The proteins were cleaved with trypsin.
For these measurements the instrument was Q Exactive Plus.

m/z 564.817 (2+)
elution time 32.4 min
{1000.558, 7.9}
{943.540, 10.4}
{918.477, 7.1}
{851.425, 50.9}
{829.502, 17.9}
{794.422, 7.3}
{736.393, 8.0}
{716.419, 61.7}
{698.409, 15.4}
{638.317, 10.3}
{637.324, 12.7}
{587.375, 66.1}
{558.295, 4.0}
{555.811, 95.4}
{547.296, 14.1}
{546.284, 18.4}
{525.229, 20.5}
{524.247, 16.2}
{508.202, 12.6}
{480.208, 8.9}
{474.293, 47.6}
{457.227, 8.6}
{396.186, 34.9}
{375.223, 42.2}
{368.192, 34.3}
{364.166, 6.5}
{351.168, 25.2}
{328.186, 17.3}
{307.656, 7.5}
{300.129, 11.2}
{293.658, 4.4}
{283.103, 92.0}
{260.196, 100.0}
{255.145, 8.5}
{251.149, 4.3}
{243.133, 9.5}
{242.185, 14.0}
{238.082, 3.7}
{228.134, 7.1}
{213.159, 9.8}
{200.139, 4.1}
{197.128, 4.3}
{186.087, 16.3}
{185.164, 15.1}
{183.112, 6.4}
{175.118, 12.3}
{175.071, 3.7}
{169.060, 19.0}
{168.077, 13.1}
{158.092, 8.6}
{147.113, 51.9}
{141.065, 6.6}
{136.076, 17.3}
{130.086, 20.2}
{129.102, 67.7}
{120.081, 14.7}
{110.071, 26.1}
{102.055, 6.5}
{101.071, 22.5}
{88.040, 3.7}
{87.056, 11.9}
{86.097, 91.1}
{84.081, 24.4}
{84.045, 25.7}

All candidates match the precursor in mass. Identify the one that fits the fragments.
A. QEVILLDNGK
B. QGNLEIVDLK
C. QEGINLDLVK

The answer is B. Matched b and y fragment ions: 3 for A, 11 for B and 4 for C.

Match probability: 99%
Identified fragments: {"84.05": "imm(E-18)", "84.08": "imm(K-17)", "86.10": "imm(L/I)", "87.06": "imm(N)", "88.04": "imm(D)", "101.07": "a1", "102.06": "imm(E)", "129.10": "y1-18", "130.09": "y1-17", "147.11": "y1", "158.09": "a2", "168.08": "b2-18", "169.06": "b2-17", "185.16": "internal-IV-28", "186.09": "b2", "200.14": "internal-NL-28", "213.16": "internal-IV", "228.13": "internal-NL", "242.19": "y2-18", "243.13": "internal-LE", "260.20": "y2", "283.10": "b3-17", "300.13": "b3", "328.19": "internal-IVD", "375.22": "y3", "396.19": "b4-17", "457.23": "internal-EIVD", "474.29": "y4", "524.25": "b5-18", "525.23": "b5-17", "555.81": "parent-18^2+", "587.38": "y5", "637.32": "b6-18", "638.32": "b6-17", "698.41": "y6-18", "716.42": "y6", "736.39": "b7-18", "829.50": "y7", "851.43": "b8-18", "943.54": "y8", "1000.56": "y9"}